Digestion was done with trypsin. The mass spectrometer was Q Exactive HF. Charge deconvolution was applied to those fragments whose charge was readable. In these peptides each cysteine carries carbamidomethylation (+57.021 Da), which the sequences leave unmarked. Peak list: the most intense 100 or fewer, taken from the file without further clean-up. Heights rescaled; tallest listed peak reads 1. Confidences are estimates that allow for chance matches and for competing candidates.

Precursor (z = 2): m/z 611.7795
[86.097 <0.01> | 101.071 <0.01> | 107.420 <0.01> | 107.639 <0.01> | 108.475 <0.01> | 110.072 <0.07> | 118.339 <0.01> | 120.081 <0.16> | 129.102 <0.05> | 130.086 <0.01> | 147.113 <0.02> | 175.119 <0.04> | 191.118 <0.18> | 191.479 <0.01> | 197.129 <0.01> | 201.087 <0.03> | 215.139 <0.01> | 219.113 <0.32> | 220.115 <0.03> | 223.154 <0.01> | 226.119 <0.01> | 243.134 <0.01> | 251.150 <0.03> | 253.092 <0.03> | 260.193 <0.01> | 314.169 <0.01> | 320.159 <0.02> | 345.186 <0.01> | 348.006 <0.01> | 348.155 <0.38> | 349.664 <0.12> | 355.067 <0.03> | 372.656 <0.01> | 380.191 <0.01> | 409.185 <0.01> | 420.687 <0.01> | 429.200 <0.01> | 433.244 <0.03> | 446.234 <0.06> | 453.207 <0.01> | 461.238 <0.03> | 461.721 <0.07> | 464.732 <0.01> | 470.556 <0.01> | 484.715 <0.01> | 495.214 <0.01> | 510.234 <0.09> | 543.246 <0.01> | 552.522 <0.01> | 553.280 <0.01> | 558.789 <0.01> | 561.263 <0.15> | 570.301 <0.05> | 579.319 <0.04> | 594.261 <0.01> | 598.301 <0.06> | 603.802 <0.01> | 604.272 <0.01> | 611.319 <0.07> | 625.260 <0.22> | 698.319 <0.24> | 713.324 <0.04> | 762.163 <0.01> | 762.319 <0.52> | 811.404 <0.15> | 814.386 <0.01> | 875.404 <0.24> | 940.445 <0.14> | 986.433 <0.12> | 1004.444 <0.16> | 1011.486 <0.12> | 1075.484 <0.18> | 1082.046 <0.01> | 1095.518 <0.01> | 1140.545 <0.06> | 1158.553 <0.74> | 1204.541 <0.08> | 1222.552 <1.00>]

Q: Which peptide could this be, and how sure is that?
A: FAELHDTSM(ox)R [almost certain]

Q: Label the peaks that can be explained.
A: 1222.552 p, 762.319 y6, 348.155 b3, 219.113 b2, 875.404 y7, 698.319 y6-CH4SO, 625.260 y5, 191.118 a2, 1075.484 y9, 1004.444 y8, 120.081 imm F, 811.404 y7-CH4SO, 561.263 y5-CH4SO, 940.445 y8-CH4SO, 1011.486 y9-CH4SO, 986.433 y8-H2O, 510.234 y4, 110.072 imm H, 598.301 b5, 446.234 y4-CH4SO, 570.301 a5, 175.119 y1, 713.324 b6, 251.150 int LH, 433.244 a4, 461.238 b4, 220.115 b2 isotope, 201.087 int AE, 253.092 int HD, 320.159 a3, 429.200 y7-H2O 2+, 409.185 y3, 86.097 imm L/I, 380.191 int ELH, 215.139 int EL-CO, 345.186 y3-CH4SO, 314.169 int AEL, 223.154 int LH-CO, 243.134 int EL, 372.656 y6-H2O 2+